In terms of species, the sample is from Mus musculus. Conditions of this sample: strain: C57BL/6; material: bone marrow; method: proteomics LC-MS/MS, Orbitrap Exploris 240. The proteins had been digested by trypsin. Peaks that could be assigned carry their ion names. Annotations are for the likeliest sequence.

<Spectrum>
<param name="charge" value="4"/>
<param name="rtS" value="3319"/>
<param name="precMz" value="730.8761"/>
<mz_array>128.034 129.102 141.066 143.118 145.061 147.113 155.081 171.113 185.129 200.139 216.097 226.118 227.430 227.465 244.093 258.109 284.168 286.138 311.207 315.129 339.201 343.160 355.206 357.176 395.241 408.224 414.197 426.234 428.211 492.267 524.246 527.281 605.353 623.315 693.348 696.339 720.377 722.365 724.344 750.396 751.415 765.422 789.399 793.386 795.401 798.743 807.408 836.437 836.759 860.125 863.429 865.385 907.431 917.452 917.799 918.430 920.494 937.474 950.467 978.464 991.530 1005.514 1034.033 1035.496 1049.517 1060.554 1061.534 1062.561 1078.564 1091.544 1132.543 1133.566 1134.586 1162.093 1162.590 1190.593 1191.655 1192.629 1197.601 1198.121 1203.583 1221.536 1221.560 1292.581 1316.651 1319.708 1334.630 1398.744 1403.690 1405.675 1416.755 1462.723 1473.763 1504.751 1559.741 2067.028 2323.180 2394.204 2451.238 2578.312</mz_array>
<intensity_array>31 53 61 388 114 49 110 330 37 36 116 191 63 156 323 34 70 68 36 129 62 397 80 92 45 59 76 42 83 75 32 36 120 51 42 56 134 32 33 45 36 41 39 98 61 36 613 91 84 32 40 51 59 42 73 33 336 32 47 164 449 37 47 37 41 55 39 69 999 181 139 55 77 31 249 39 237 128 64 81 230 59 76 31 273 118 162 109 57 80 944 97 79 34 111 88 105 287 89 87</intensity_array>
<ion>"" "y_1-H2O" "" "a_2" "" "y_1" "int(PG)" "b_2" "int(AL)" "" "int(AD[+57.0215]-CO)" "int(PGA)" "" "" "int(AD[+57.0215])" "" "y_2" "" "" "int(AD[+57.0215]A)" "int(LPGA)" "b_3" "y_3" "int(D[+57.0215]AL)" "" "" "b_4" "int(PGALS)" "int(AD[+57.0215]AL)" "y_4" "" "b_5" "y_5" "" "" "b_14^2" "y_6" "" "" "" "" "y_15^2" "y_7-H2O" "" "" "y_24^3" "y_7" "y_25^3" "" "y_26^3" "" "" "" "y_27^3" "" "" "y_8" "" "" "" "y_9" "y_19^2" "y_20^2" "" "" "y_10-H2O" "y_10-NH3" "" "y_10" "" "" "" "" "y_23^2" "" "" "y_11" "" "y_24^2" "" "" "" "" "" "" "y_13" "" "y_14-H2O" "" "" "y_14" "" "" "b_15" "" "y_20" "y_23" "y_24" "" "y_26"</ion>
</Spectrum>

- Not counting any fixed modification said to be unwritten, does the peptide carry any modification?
  Yes. Reportable: carbamidomethylation on D3.

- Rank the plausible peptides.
  VAD[+57.0215]ALANAAGHLDDLPGALSALSDLHAHK (85%)

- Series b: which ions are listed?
  b2, b3, b4, b5, b14 and b15.

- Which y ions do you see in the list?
  y1, y2, y3, y4, y5, y6, y7, y8, y9, y10, y11, y13, y14, y15, y19, y20, y23, y24, y25, y26 and y27.

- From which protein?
  Alpha globin 1 (Hba-a1, Q91VB8), residues 63 to 91 (not unique: other genes encoding it, 5).

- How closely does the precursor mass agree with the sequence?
  The calculated value is m/z 730.8782, and the resulting error is -2.9 ppm.